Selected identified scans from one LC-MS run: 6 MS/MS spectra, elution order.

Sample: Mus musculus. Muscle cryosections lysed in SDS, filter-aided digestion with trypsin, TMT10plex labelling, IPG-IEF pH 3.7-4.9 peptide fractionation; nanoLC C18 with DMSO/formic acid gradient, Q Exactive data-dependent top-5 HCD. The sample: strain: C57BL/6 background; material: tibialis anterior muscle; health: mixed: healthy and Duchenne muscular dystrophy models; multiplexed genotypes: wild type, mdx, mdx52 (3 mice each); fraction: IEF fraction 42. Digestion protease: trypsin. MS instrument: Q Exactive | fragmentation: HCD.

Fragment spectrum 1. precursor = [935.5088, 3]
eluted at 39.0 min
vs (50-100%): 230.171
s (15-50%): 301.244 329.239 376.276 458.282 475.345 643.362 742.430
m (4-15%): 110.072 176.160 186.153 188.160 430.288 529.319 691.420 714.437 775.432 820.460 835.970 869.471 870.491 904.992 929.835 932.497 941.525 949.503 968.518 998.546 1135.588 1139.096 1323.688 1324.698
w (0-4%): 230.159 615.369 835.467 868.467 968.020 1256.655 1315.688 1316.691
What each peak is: 230.171 -> tag ion, 376.276 -> y1+, 643.362 -> b4+, 458.282 -> b2+, 329.239 -> b1+, 301.244 -> a1+, 742.430 -> b5+, 475.345 -> y2+, 775.432 -> y9++, 691.420 -> y4+, 870.491 -> b6+, 529.319 -> b3+, 820.460 -> y5+, 932.497 -> y13++, 929.835 -> parent-NH3+++, 714.437 -> a5+, 430.288 -> a2+, 941.525 -> b7+, 1135.588 -> y7+, 949.503 -> y6+, 998.546 -> b8+, 868.467 -> y11++, 615.369 -> a4+, 835.467 -> b13++, 968.020 -> y14++
Peptide matches:
* (tmt)-VEANVQAGAGEGK(tmt)WEESEVK(tmt) (high)
Modified residues: a TMT 6/10/11-plex tag on the N-terminus, a TMT 6/10/11-plex tag on K13 and a TMT 6/10/11-plex tag on K20 | Monoisotopic mass: 2803.4961 Da | Precursor error: +3.0 ppm | Explained intensity: 83% | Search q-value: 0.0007 | From protein: AHNAK nucleoprotein (Ahnak, E9Q616) | Residues: 5460-5479 | Organism: Mus musculus

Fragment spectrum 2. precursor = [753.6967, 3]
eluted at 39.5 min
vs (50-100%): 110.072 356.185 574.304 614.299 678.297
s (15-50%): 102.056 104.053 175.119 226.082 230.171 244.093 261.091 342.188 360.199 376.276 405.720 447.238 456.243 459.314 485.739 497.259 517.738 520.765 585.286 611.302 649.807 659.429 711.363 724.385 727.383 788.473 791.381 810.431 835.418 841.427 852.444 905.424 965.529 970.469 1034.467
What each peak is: 110.072 -> imm(H), 614.299 -> b4-CH4SO+, 678.297 -> b4+, 724.385 -> y6+, 611.302 -> y5+, 852.444 -> y7+, 585.286 -> y15+++, 230.171 -> tag ion, 970.469 -> b7-CH4SO+, 175.119 -> y1+, 965.529 -> y8+, 104.053 -> imm(M), 841.427 -> b6-CH4SO+, 102.056 -> imm(E), 497.259 -> y4+, 360.199 -> y3+, 791.381 -> b5+, 727.383 -> b5-CH4SO+, 1034.467 -> b7+, 905.424 -> b6+, 342.188 -> y3-H2O+, 835.418 -> y7-NH3+
Peptide matches:
* (tmt)-M(ox)EGDLNEMEIQLNHANR (high)
Modified residues: a TMT 6/10/11-plex tag on the N-terminus and oxidation on M1 | Monoisotopic mass: 2258.0623 Da | Precursor error: +2.7 ppm | Explained intensity: 57% | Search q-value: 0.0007

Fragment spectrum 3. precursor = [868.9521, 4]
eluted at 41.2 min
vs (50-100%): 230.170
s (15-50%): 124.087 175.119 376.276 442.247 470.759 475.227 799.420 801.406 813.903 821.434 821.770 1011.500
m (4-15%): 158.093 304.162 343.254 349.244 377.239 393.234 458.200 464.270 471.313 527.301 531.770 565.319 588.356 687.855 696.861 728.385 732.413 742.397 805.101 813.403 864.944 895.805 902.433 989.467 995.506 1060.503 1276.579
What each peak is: 230.170 -> tag ion, 175.119 -> y1+, 821.770 -> y19+++ iso1, 475.227 -> y4+, 1011.500 -> b7+, 799.420 -> b5+, 821.434 -> y19+++, 377.239 -> b1+, 728.385 -> b4+, 1060.503 -> y11+, 805.101 -> b15+++, 742.397 -> b9++, 565.319 -> b3+, 995.506 -> y17++, 989.467 -> y10+, 349.244 -> a1+, 304.162 -> y2+, 1276.579 -> y13+, 464.270 -> b2+, 902.433 -> y9+, 458.200 -> y4-NH3+, 895.805 -> b19+++, 158.093 -> y1-NH3+
Peptide matches:
* (tmt)-FSTYAPDK(tmt)DENK(tmt)LSEASGGLAENGER (high)
Modified residues: a TMT 6/10/11-plex tag on the N-terminus, a TMT 6/10/11-plex tag on K8 and a TMT 6/10/11-plex tag on K12 | Monoisotopic mass: 3471.7726 Da | Precursor error: +1.9 ppm | Explained intensity: 64% | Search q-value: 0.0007 | From protein: Zinc finger CCCH domain-containing protein 15 (Zc3h15, Q3TIV5) | Residues: 355-380 | Organism: Mus musculus

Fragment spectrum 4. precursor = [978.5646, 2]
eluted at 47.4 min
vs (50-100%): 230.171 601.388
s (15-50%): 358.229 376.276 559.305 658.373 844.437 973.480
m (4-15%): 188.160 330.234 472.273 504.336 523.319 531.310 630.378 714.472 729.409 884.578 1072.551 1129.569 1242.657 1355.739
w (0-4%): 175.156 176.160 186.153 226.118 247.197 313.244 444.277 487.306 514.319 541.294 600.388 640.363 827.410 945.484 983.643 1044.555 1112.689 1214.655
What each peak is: 601.388 -> y3+, 230.171 -> tag ion, 376.276 -> y1+, 844.437 -> b6+, 559.305 -> b3+, 358.229 -> b1+, 973.480 -> b7+, 658.373 -> b4+, 714.472 -> y4+, 1129.569 -> b9+, 472.273 -> b2+, 330.234 -> a1+, 1242.657 -> b10+, 630.378 -> a4+, 884.578 -> y6+, 729.409 -> b5+, 531.310 -> a3+, 1072.551 -> b8+, 504.336 -> y2+, 1355.739 -> b11+, 541.294 -> b3-H2O+, 1214.655 -> a10+, 444.277 -> a2+, 487.306 -> y2-NH3+, 226.118 -> internal PQ, 640.363 -> b4-H2O+, 1112.689 -> y8+, 945.484 -> a7+, 983.643 -> y7+, 827.410 -> b6-NH3+, 1044.555 -> a8+
Peptide matches:
* (tmt)-QNSVADEVGLLPQK(tmt) (high)
Modified residues: a TMT 6/10/11-plex tag on the N-terminus and a TMT 6/10/11-plex tag on K14 | Monoisotopic mass: 1955.1093 Da | Precursor error: +2.7 ppm | Explained intensity: 94% | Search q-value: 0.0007 | From protein: SUN domain-containing protein 2 (Sun2, Q8BJS4) | Residues: 446-459 | Organism: Mus musculus

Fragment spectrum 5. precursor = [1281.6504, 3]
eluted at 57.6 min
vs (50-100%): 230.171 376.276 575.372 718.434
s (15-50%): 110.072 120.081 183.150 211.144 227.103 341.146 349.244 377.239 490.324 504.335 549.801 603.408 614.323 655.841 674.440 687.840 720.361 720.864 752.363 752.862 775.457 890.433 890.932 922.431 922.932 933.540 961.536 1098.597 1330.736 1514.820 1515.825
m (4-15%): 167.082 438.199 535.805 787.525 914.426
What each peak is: 718.434 -> b4+, 230.171 -> tag ion, 575.372 -> y3+, 376.276 -> y1+, 674.440 -> y4+, 341.146 -> internal PEN, 614.323 -> b8++, 504.335 -> y2+, 110.072 -> imm(H), 377.239 -> b1+, 752.862 -> b10++ iso1, 961.536 -> b6+, 490.324 -> b2+, 211.144 -> internal PL, 933.540 -> a6+, 183.150 -> internal PL-CO, 549.801 -> b7++, 922.932 -> b13++ iso1, 775.457 -> b5+, 120.081 -> imm(F), 752.363 -> b10++, 687.840 -> b9++, 603.408 -> b3+, 922.431 -> b13++, 349.244 -> a1+, 1515.825 -> y12+ iso1, 1098.597 -> b7+, 1514.820 -> y12+, 227.103 -> internal EP, 1330.736 -> y10+, 787.525 -> y5+, 438.199 -> internal PENP
Peptide matches:
* (tmt)-FILDGWHEM(ox)EPENPLFQPSPSMNNLVAQK(tmt) (high)
Modified residues: a TMT 6/10/11-plex tag on the N-terminus, oxidation on M9 and a TMT 6/10/11-plex tag on K29 | Monoisotopic mass: 3841.9213 Da | Precursor error: +2.1 ppm | Explained intensity: 89% | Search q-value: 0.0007 | From protein: Hydroxyacyl-coenzyme A dehydrogenase, mitochondrial (Hadh, Q61425) | Residues: 272-300 | Organism: Mus musculus

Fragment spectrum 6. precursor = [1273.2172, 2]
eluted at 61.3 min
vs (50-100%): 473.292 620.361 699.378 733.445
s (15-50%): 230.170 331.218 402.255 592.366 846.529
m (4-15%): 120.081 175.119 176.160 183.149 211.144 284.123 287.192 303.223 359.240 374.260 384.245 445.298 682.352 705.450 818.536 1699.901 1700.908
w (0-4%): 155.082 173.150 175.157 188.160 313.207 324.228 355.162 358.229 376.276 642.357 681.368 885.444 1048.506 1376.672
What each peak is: 620.361 -> b4+, 699.378 -> y7+, 473.292 -> b3+, 733.445 -> b5+, 402.255 -> b2+, 846.529 -> b6+, 230.170 -> tag ion, 331.218 -> b1+, 592.366 -> a4+, 175.119 -> y1+, 705.450 -> a5+, 445.298 -> a3+, 374.260 -> a2+, 303.223 -> a1+, 359.240 -> y3+, 183.149 -> internal LP-CO, 1700.908 -> y16+ iso1, 682.352 -> y7-NH3+, 1699.901 -> y16+, 384.245 -> b2-H2O+, 211.144 -> internal LP, 284.123 -> internal PGE, 818.536 -> a6+, 120.081 -> imm(F), 681.368 -> y7-H2O+, 155.082 -> internal GP, 642.357 -> y6+, 885.444 -> y9+, 324.228 -> internal LLP, 1376.672 -> y13+, 355.162 -> internal PGEA, 1048.506 -> y10+
Peptide matches:
* (tmt)-TAAFLLPILSQIYADGPGEALR (high)
Modified residues: a TMT 6/10/11-plex tag on the N-terminus | Monoisotopic mass: 2544.4155 Da | Precursor error: +1.7 ppm | Explained intensity: 95% | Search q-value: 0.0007 | From protein: ATP-dependent RNA helicase DDX3X (Ddx3x, Q62167) | Residues: 231-252 | Organism: Mus musculus